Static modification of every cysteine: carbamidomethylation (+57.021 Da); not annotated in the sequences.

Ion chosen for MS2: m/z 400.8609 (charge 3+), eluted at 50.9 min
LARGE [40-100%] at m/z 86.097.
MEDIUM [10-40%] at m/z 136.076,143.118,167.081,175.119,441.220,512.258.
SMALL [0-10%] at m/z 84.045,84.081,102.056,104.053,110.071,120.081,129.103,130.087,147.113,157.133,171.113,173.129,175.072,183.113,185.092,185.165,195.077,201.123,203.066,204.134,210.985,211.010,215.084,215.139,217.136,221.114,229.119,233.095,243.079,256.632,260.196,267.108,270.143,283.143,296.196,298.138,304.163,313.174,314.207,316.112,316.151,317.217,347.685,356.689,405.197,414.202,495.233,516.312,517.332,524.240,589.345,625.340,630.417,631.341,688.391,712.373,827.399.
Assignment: EMIDSLAHER (0.99)
Calculated mass: 1199.5605 Da; Precursor error: +0.3 ppm; Share of listed intensity explained: 65%; Backbone bonds with an ion: 7 of 9; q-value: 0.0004; Measured neutral mass: 1199.561 Da; Order taken from the database: E1-I3
Peak annotations: y1 = 175.119, y2 = 304.163, y3 = 441.220, y3^2+ = 221.114, y4 = 512.258, y4^2+ = 256.632, y5 = 625.340, y5^2+ = 313.174, y6 = 712.373, y6^2+ = 356.689, y7 = 827.399, y7^2+ = 414.202, y4-NH3 = 495.233, y6-H2O^2+ = 347.685, y7-H2O^2+ = 405.197, b2-H2O = 243.079, a1 = 102.056, a2 = 233.095, int SL-CO = 173.129, int DS-CO = 175.072, int SL-H2O = 183.113, int SL = 201.123, int DS = 203.066, int ID = 229.119, int HE = 267.108, int IDS-H2O = 298.138, int IDS = 316.151, Imm-E-H2O = 84.045, Imm-L/I = 86.097, Imm-M = 104.053, Imm-H = 110.071

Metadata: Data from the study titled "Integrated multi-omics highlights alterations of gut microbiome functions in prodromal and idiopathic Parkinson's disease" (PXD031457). Experimental condition: organism: human gut metagenome; material: feces. Digestion: trypsin. Which instrument? Q Exactive HF.